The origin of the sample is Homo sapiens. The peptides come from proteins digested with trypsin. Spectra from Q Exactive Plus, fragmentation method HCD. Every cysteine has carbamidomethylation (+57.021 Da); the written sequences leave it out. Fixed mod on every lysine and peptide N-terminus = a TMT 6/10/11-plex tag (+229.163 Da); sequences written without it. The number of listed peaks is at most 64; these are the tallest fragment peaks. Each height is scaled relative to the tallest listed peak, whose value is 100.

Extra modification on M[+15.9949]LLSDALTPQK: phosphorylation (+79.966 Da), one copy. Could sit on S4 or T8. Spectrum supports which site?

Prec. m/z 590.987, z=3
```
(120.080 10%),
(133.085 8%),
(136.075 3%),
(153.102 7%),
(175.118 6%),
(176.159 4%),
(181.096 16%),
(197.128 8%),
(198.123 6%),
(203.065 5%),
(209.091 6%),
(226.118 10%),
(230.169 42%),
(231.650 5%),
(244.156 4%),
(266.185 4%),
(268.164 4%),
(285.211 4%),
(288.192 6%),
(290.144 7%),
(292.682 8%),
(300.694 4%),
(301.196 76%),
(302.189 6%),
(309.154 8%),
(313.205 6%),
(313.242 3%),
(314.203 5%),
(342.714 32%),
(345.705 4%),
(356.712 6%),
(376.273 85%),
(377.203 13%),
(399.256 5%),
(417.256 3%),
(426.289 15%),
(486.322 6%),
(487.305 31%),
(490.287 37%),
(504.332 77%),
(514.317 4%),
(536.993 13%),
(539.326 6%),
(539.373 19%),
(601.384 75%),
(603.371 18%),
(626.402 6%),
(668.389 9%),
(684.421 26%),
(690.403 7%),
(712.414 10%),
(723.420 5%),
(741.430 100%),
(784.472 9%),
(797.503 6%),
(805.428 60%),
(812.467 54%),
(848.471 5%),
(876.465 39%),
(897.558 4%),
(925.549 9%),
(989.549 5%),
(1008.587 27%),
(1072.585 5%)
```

The ions b4 at 690.403, b5 at 805.428 and b6 at 876.465 fit T8 and not S4. The site is T8, and the peptide is written M[+15.9949]LLSDALT[+79.9663]PQK.

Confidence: very high, 99%
Peaks accounted for: PQ-28 internal 198.123, SD internal 203.065, PQ internal 226.118, intact tag 230.169, y2-17^2 244.156, y3-17^2 292.682, y3^2 301.196, LLS internal 314.203, y4-98^2 342.714, y1 376.273, b1 377.203, y5-98^2 399.256, b2-64 426.289, y2-18 486.322, y2-17 487.305, b2 490.287, y2 504.332, b3-64 539.373, y3 601.384, b3 603.371, b4-64 626.402, y4-98 684.421, b4 690.403, b5-64 741.430, y5-98 797.503, b5 805.428, b6-64 812.467, a6 848.471, b6 876.465, b7-64 925.549, b7 989.549, b8-98 1072.585